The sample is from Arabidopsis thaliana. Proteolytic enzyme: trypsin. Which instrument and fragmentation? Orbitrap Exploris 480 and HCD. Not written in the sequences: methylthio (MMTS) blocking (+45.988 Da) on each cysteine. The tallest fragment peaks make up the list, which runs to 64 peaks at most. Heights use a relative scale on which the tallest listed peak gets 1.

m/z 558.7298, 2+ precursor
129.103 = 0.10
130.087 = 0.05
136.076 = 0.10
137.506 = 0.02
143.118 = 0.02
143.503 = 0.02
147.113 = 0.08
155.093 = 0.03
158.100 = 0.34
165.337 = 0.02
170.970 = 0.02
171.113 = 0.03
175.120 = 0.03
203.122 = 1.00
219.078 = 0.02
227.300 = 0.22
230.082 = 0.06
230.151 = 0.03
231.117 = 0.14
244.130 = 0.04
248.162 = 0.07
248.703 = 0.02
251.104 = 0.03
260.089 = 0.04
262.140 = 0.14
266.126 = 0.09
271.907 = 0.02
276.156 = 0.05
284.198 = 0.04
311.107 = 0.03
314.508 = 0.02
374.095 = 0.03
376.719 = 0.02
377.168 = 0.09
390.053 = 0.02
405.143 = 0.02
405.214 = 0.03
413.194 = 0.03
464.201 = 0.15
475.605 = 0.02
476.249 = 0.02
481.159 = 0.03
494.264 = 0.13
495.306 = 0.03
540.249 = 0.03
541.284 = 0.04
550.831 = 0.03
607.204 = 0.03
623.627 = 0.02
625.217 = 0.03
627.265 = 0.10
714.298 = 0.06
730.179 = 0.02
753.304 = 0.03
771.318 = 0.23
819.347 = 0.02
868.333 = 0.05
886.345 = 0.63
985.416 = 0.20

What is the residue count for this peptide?
It contains 10 residues.

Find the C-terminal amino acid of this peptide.
Lysine, symbol K.

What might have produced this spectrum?
MVDGSYSDDK (confident, 99%)

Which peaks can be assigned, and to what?
129.103: y1-H2O; 130.087: y1-NH3; 136.076: imm Y; 147.113: y1; 203.122: a2; 231.117: b2; 244.130: y2-H2O; 251.104: int SY; 260.089: int DGS; 262.140: y2; 377.168: y3; 464.201: y4; 481.159: int YSDD; 627.265: y5; 714.298: y6; 753.304: y7-H2O; 771.318: y7; 868.333: y8-H2O; 886.345: y8; 985.416: y9

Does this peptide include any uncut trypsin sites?
None were missed.

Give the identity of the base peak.
The peak at m/z 203.122 comes from a2, that is, the first 2 residues (MV), charge 1+, minus CO.

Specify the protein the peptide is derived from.
Translocase of chloroplast 33, chloroplastic (TOC33, O23680), residues 254 to 263; it is shared, with other genes numbering 2.